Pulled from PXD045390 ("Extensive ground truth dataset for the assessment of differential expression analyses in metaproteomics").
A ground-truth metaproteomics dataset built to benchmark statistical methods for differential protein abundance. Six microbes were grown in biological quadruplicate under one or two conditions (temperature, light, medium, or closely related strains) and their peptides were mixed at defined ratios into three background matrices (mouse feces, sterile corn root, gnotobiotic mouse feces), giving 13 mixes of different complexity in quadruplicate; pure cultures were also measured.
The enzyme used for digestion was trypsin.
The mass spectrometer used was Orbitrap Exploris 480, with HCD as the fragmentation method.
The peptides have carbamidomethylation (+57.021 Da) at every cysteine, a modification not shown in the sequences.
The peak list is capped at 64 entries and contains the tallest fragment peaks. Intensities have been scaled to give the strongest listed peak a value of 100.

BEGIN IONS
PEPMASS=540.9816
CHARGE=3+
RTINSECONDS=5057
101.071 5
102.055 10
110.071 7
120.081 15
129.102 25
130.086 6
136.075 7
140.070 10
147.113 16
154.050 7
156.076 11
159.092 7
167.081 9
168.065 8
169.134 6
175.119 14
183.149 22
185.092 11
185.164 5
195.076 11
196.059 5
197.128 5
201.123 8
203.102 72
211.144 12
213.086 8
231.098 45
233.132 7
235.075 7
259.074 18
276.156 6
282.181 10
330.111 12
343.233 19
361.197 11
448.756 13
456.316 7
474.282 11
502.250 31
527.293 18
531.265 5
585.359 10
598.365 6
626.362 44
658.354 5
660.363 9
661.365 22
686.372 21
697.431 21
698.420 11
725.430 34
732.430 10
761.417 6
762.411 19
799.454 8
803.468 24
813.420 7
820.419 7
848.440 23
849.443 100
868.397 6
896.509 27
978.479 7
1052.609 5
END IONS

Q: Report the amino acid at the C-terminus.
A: K, lysine.

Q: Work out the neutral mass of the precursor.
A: The neutral mass is 1619.923 Da, from (m/z − 1.00728) × 3.

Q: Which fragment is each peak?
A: 147.113 y1 | 276.156 y2 | 203.102 y3^2 | 502.250 y4 | 686.372 y6 | 799.454 y7 | 896.509 y8 | 448.756 y8^2 | 527.293 b5 | 626.362 b6 | 725.430 b7 | 129.102 y1-H2O | 130.086 y1-NH3 | 598.365 a6 | 697.431 a7 | 282.181 internal PIA | 102.055 imm(E)

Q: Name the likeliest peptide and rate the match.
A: RLAGEVVPIAIPEEK
Confidence in the match: confident

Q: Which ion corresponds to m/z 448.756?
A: Ion: y8^2. m/z: 448.756. Corresponds to the last 8 residues (PIAIPEEK), charge 2+.

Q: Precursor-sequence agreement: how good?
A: Theoretical m/z = 540.9822, thus error = -1.0 ppm.

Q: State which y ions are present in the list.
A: y1, y2, y3, y4, y6, y7 and y8.

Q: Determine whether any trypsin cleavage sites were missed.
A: Total missed: 1 (after R1).